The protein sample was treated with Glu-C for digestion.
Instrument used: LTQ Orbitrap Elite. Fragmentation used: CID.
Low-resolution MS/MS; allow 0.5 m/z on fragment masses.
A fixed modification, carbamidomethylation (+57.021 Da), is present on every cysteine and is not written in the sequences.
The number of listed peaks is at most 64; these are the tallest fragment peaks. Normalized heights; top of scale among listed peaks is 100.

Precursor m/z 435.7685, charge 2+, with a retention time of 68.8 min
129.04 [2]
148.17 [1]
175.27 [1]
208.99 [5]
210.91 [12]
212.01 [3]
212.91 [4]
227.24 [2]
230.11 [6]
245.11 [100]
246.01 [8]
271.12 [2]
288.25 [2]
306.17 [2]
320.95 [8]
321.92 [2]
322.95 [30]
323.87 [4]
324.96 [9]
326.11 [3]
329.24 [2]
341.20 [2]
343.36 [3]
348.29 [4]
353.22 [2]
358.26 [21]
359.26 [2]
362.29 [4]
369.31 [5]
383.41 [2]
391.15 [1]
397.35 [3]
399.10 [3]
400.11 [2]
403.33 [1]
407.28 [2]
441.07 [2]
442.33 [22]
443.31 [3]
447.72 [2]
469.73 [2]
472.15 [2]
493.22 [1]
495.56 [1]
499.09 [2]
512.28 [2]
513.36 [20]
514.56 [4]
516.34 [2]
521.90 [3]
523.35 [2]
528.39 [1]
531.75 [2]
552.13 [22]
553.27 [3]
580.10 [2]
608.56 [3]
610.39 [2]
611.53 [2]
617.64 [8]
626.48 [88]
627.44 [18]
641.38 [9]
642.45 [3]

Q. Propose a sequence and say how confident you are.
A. TKLVALPE
Chance of being right: 99%
Other contenders: none in contention

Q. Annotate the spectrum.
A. b2 230.11 | y2 245.11 | b3 343.36 | y3 358.26 | y3 isotope 359.26 | b4 442.33 | b4 isotope 443.31 | b5 513.36 | b5 isotope 514.56 | b6 626.48 | b6 isotope 627.44 | y6 641.38 | y6 isotope 642.45

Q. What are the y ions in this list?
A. y2, y3 and y6.

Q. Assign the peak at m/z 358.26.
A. For m/z 358.26, the assignment is y3: the last 3 residues (LPE), charge 1+.

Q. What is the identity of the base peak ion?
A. m/z 245.11 is labelled y2, which refers to the last 2 residues (PE), charge 1+.

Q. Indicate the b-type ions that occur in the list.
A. b2, b3, b4, b5 and b6.